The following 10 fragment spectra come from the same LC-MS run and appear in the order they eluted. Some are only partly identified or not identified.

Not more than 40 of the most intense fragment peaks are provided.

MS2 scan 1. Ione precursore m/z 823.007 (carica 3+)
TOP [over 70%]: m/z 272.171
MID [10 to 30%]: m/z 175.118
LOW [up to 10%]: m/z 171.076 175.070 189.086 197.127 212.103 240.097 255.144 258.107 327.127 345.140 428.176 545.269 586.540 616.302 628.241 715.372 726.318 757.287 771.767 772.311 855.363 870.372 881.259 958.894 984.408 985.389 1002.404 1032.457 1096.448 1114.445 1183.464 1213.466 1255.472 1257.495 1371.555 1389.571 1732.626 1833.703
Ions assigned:
| m/z | ion |
|---|---|
| 175.118 | y1 |
| 272.171 | y2 |
| 545.269 | y5 |
| 616.302 | y6 |
| 715.372 | y7 |
| 1032.457 | y10 |
| 1389.571 | y14 |
| 958.894 | y19(2+) |
| 1002.404 | y20(2+) |
| 1096.448 | y22(2+) |
| 175.070 | b2 |
| 255.144 | y2-NH3 |
| 258.107 | b3-H2O |
| 345.140 | b4-H2O |
| 1833.703 | b19-H2O |
| 171.076 | internal-ST-H2O |
| 189.086 | internal-ST |
Peptide call: SSTSTSSSSEHN[Deamidated]GNASDDVASADPR, more likely than not, 75%; SSTSTSSSSEHNGN[Deamidated]ASDDVASADPR, less likely, 10%; another sequence or form, less likely, 15%
The peaks do not settle the modification site.

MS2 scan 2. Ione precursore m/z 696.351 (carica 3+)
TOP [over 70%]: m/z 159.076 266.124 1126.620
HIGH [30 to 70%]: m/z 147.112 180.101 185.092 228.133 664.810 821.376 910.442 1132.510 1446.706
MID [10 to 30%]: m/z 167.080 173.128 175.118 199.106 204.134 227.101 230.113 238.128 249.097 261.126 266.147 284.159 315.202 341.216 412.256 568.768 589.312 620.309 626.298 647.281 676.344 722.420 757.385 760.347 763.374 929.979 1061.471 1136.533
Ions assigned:
| m/z | ion |
|---|---|
| 147.112 | y1 |
| 589.312 | y5 |
| 676.344 | y6 |
| 763.374 | y7 |
| 910.442 | y8 |
| 1136.533 | y10 |
| 568.768 | y10(2+) |
| 1446.706 | y13 |
| 159.076 | b2 |
| 230.113 | b3 |
| 266.147 | internal-PSV-H2O |
| 284.159 | internal-PSV |
| 315.202 | internal-SVK |
| 412.256 | internal-PSVK |
Peptide call: SAAPSVKPVNPEFSSGPC[Carbamidomethyl]KK, highly likely, 90%
Calculated mass: 2086.0517 Da
Share of listed intensity explained: 35%

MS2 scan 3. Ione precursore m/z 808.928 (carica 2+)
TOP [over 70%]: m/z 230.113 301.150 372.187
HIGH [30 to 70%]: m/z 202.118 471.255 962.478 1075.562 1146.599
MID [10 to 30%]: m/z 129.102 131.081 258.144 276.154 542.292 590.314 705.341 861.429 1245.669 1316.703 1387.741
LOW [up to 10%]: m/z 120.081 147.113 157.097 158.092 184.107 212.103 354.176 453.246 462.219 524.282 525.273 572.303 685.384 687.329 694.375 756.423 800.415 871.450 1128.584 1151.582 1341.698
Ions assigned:
| m/z | ion |
|---|---|
| 147.113 | y1 |
| 276.154 | y2 |
| 462.219 | y4 |
| 590.314 | y5 |
| 705.341 | y6 |
| 861.429 | y8 |
| 962.478 | y9 |
| 1075.562 | y10 |
| 1146.599 | y11 |
| 1245.669 | y12 |
| 1316.703 | y13 |
| 1387.741 | y14 |
| 694.375 | y14(2+) |
| 230.113 | b2 |
| 301.150 | b3 |
| 372.187 | b4 |
| 471.255 | b5 |
| 542.292 | b6 |
| 756.423 | b8 |
| 1341.698 | b14 |
| 129.102 | y1-H2O |
| 258.144 | y2-H2O |
| 572.303 | y5-H2O |
| 687.329 | y6-H2O |
| 1128.584 | y11-H2O |
| 212.103 | b2-H2O |
| 354.176 | b4-H2O |
| 453.246 | b5-H2O |
| 524.282 | b6-H2O |
| 131.081 | a1 |
| 202.118 | a2 |
| 800.415 | parent-NH3(2+) |
| 157.097 | internal-GV |
Peptide call: [Carbamidomethyl]-TAAAVALTGVDKADEK, more likely than not, 70%; another sequence or form, less likely, 30%

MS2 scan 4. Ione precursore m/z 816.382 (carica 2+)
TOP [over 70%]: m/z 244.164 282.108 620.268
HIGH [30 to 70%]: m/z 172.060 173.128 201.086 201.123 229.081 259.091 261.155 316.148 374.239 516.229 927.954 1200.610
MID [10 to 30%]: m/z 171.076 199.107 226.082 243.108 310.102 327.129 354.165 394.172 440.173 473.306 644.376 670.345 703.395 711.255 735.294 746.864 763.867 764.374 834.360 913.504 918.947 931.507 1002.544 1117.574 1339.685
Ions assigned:
| m/z | ion |
|---|---|
| 394.172 | y3 |
| 620.268 | y5 |
| 735.294 | y6 |
| 834.360 | y7 |
| 243.108 | b2 |
| 226.082 | b2-NH3 |
| 440.173 | b4-NH3 |
Peptide call: QNVDVQ[Deamidated]IVDPESC[Carbamidomethyl]K, about even, 50%; QN[Deamidated]VDVQIVDPESC[Carbamidomethyl]K, less likely, 5%; Q[Deamidated]NVDVQIVDPESC[Carbamidomethyl]K, less likely, 5%; another sequence or form, about even, 40%
The peaks do not settle the modification site.

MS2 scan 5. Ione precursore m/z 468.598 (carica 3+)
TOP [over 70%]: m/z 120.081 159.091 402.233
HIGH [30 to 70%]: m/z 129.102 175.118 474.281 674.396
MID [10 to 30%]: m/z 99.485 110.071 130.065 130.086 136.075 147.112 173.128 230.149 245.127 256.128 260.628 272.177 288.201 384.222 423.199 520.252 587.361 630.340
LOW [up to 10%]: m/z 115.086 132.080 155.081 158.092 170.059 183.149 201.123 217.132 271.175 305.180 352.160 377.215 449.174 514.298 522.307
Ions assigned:
| m/z | ion |
|---|---|
| 175.118 | y1 |
| 288.201 | y2 |
| 474.281 | y3 |
| 587.361 | y4 |
| 674.396 | y5 |
| 352.160 | b3 |
| 423.199 | b4 |
| 520.252 | b5 |
| 260.628 | b5(2+) |
| 158.092 | y1-NH3 |
| 271.175 | y2-NH3 |
| 173.128 | internal-LS-CO |
| 201.123 | internal-LS |
| 110.071 | imm H |
| 159.091 | imm W |
Peptide call: VDHAPPLSIWLR, almost certain, 99%
Calculated mass: 1402.7721 Da
Share of listed intensity explained: 44%

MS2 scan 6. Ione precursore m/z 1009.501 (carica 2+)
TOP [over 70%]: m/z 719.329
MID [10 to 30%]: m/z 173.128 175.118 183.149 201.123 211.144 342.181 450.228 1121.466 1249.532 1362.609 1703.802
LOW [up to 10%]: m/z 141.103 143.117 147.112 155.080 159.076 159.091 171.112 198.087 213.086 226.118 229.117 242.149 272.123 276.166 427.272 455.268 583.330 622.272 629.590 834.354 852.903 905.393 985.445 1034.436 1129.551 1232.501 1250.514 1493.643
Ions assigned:
| m/z | ion |
|---|---|
| 175.118 | y1 |
| 276.166 | y2 |
| 450.228 | y4 |
| 622.272 | y6 |
| 719.329 | y7 |
| 834.354 | y8 |
| 905.393 | y9 |
| 1034.436 | y10 |
| 1121.466 | y11 |
| 1249.532 | y12 |
| 1362.609 | y13 |
| 1493.643 | y14 |
| 1703.802 | y16 |
| 201.123 | b2 |
| 1232.501 | y12-NH3 |
| 173.128 | a2 |
| 155.080 | internal-PG |
| 183.149 | internal-IP-CO |
| 211.144 | internal-IP |
| 213.086 | internal-DP |
| 242.149 | internal-LQ |
| 342.181 | internal-PIM |
| 455.268 | internal-IPIM |
Peptide call: SIIPIMLQSEADPGDSSTR at M+1, almost certain, 99%
Calculated mass: 2015.9834 Da
Share of listed intensity explained: 87%

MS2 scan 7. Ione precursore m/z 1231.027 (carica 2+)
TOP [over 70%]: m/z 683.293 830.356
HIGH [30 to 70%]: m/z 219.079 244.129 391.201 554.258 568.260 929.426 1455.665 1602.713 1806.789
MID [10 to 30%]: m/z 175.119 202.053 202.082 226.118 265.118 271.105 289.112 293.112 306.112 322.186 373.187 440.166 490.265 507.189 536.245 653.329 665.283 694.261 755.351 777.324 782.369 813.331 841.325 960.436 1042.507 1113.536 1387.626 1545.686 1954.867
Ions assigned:
| m/z | ion |
|---|---|
| 440.166 | y3 |
| 568.260 | y4 |
| 683.293 | y5 |
| 830.356 | y6 |
| 929.426 | y7 |
| 1042.507 | y8 |
| 1113.536 | y9 |
| 1387.626 | y11 |
| 1545.686 | y13 |
| 1602.713 | y14 |
| 1806.789 | y16 |
| 219.079 | b2 |
| 306.112 | b3 |
| 507.189 | b5 |
| 665.283 | y5-H2O |
| 813.331 | y6-NH3 |
| 841.325 | b8-NH3 |
| 202.082 | internal-SN |
| 244.129 | internal-DK |
| 265.118 | internal-YE-CO |
| 271.105 | internal-SNS-H2O |
| 289.112 | internal-SNS |
| 293.112 | internal-YE |
| 490.265 | internal-VFDK |
| 554.258 | internal-FDKY |
Peptide call: AM[Oxidation]SNSFGFGGTNC[Carbamidomethyl]ALVFDKYEE at M+1, almost certain, 98%
Calculated mass: 2459.0410 Da
Share of listed intensity explained: 72%

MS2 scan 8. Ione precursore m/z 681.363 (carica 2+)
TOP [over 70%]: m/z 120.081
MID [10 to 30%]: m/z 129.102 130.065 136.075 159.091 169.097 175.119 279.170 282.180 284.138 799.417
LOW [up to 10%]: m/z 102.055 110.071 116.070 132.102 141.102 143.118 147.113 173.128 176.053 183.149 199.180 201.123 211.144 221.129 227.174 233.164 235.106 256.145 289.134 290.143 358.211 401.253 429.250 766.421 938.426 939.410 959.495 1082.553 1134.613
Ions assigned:
| m/z | ion |
|---|---|
| 132.102 | y1 |
| 279.170 | y2 |
| 799.417 | b7 |
| 1082.553 | b9 |
| 102.055 | imm E |
| 120.081 | imm F |
| 159.091 | imm W |
Peptide call: KIIEEDAPWFL at M+1, more likely than not, 70%; another sequence or form, less likely, 30%

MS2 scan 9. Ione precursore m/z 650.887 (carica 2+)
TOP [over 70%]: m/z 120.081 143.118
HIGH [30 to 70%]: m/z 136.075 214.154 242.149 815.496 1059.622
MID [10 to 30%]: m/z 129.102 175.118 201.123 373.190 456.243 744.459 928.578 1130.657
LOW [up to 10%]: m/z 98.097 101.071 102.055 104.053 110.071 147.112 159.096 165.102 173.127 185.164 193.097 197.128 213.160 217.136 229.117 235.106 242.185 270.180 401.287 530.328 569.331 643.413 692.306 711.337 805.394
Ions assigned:
| m/z | ion |
|---|---|
| 175.118 | y1 |
| 401.287 | y3 |
| 530.328 | y4 |
| 643.413 | y5 |
| 744.459 | y6 |
| 815.496 | y7 |
| 928.578 | y8 |
| 1059.622 | y9 |
| 1130.657 | y10 |
| 242.149 | b2 |
| 373.190 | b3 |
| 143.118 | a1 |
| 214.154 | a2 |
| 102.055 | imm E |
| 104.053 | imm M |
Peptide call: [Carbamidomethyl]-LAMLATLELLR, more likely than not, 80%; another sequence or form, less likely, 20%

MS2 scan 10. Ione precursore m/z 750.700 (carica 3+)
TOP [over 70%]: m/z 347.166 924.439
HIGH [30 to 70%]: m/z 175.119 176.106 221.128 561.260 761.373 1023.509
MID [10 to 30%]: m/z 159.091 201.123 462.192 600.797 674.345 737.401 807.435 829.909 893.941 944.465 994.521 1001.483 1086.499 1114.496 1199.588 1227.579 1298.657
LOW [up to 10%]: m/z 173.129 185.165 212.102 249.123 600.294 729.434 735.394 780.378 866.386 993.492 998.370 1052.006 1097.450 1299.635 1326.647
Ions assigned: -
Peptide call: no reliable match

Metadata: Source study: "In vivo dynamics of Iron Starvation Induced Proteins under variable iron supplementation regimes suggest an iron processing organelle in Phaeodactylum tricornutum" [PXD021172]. This one is from Phaeodactylum tricornutum. Protease for the digest: trypsin. Spectra from Q Exactive Plus.